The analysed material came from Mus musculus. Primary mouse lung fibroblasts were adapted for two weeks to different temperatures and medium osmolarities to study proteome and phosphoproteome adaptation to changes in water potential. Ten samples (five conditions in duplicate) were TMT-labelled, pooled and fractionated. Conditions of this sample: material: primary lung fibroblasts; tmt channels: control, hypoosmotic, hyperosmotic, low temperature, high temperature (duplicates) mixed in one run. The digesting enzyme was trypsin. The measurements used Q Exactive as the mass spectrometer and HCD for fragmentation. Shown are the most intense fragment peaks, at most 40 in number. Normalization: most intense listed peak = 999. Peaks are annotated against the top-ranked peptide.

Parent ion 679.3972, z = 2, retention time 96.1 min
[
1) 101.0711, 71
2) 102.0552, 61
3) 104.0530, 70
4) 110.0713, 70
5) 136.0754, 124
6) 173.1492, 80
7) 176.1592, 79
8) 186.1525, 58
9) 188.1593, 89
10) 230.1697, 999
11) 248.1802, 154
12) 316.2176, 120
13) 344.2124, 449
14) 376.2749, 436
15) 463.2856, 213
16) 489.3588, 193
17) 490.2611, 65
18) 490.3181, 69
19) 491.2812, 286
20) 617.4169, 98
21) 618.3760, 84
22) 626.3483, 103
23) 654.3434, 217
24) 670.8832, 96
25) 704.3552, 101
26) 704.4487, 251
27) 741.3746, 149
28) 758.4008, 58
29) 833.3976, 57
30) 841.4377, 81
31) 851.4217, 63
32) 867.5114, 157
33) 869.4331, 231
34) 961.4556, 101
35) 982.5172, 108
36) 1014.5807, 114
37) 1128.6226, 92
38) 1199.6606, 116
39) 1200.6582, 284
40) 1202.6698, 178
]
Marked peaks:
ion	m/z
y1+ +K(tmt)	376.2749
y2+ +L	489.3588
y3+ +Q	617.4169
y4+ +S	704.4487
y5+ +Y	867.5114
y6+ +F	1014.5807
b1+ +(tmt)-N	344.2124
b2+ +F	491.2812
b3+ +Y	654.3434
b4+ +S	741.3746
b5+ +Q	869.4331
b6+ +L	982.5172
b5-H2O+	851.4217
a1+	316.2176
a2+	463.2856
a3+	626.3483
a5+	841.4377
parent-NH3++	670.8832
Q immonium	101.0711
Y immonium	136.0754
intact tag	230.1697
Leading candidate: (tmt)-NFYSQLK(tmt)
ID confidence: confident, 99%
PTMs: a TMT 6/10/11-plex tag on the N-terminus and a TMT 6/10/11-plex tag on K7 | Formula: C58[13C]8H102N12[15N]2O16 | Error: -0.7 ppm | Share of listed intensity explained: 71% | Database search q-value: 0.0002 | From protein: [F-actin]-monooxygenase MICAL2 (Mical2, Q8BML1) | Position in protein: 48-54 | Measured neutral mass: 1356.780 Da | Order not fixed by the main ion series: none